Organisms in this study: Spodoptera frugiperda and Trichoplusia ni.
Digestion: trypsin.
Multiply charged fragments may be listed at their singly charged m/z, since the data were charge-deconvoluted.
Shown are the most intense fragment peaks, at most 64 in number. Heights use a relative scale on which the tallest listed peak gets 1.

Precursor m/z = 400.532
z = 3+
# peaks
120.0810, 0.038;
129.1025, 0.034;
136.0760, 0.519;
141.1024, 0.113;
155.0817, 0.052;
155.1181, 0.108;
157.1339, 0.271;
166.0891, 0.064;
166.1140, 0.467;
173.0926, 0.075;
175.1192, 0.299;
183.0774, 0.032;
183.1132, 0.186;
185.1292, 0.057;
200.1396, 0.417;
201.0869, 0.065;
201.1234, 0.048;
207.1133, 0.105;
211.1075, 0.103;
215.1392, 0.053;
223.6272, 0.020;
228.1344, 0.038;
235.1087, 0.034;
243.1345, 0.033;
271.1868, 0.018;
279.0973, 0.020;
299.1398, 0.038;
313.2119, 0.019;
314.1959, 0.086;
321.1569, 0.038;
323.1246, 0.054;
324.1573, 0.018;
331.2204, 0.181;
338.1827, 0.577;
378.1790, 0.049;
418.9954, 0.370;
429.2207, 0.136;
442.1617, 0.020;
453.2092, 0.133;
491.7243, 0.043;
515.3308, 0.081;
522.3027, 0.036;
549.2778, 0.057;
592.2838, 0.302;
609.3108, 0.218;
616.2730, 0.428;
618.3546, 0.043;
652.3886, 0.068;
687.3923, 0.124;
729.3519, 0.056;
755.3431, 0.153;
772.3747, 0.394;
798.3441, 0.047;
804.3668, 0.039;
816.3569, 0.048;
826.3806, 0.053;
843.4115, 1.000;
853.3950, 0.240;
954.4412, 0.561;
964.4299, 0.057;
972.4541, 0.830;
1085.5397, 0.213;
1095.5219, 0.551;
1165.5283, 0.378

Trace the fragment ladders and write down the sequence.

Precursor at m/z 400.532 and 3+, hence neutral mass 1198.574 Da.

y series from the C-terminal end, starting value H2O + H+ (19.018):
y1 175.1192: +156.1014 = R
y2 331.2204: +156.1012 = R
y4 609.3108: +278.0904 = a gap (could be D + Y, or F + M, or M + M(+15.99), in either order)
y5 772.3747: +163.0639 = Y
y6 843.4115: +71.0368 = A
y7 972.4541: +129.0426 = E
y8 1085.5397: +113.0856 = L/I
From the last y ion to the intact peptide (MH+): 114.04 = N

From these steps alone: NLEAY[gap 278.0904]RR. L is written for L/I.

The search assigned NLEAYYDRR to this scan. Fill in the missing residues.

YD accounts for the 278.0904 gap (calc. 278.090).
The whole peptide comes to 1198.573 Da, against 1198.574 measured.

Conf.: secure, 99%
Fragment annotation:
| m/z | ion |
|---|---|
| 175.1192 | y1 |
| 331.2204 | y2 |
| 166.1140 | y2++ |
| 223.6272 | y3++ |
| 609.3108 | y4 |
| 772.3747 | y5 |
| 843.4115 | y6 |
| 972.4541 | y7 |
| 1085.5397 | y8 |
| 228.1344 | b2 |
| 313.2119 | y2-H2O |
| 314.1959 | y2-NH3 |
| 429.2207 | y3-NH3 |
| 592.2838 | y4-NH3 |
| 755.3431 | y5-NH3 |
| 378.1790 | y5-NH3++ |
| 826.3806 | y6-NH3 |
| 954.4412 | y7-H2O |
| 211.1075 | b2-NH3 |
| 200.1396 | a2 |
| 173.0926 | internal EA-CO |
| 183.0774 | internal EA-H2O |
| 201.0869 | internal EA |
| 207.1133 | internal AY-CO |
| 215.1392 | internal LE-CO |
| 235.1087 | internal AY |
| 243.1345 | internal LE |
| 279.0973 | internal YD |
| 442.1617 | internal YYD |
| 136.0760 | imm(Y) |